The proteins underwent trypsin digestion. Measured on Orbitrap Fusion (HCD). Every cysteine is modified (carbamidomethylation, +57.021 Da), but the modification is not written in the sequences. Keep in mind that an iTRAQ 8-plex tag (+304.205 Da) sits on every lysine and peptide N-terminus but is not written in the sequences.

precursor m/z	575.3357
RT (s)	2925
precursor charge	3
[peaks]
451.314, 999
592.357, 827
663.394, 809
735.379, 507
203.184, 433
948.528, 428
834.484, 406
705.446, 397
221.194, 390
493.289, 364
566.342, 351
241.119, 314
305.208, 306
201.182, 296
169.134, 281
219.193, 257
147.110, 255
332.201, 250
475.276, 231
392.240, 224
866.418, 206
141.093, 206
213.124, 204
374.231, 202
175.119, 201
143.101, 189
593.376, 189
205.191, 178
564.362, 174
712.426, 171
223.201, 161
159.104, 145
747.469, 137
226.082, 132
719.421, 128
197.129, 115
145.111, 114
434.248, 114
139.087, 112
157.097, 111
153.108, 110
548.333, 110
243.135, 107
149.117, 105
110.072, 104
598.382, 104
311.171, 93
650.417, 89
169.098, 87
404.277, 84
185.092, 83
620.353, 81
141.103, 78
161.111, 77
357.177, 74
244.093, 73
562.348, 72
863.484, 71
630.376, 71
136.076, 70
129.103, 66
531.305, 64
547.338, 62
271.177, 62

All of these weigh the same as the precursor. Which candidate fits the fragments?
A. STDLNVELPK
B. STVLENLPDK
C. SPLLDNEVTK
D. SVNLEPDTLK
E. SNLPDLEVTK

B

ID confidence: 99%
Peaks accounted for: EN-H2O internal (226.082), EN internal (244.093), y3^2 (332.201), LEN internal (357.177), b1 (392.240), y1 (451.314), b2-H2O (475.276), b2 (493.289), y2-H2O (548.333), a3 (564.362), y2 (566.342), b3 (592.357), y3 (663.394), b4 (705.446), b5 (834.484), b6 (948.528)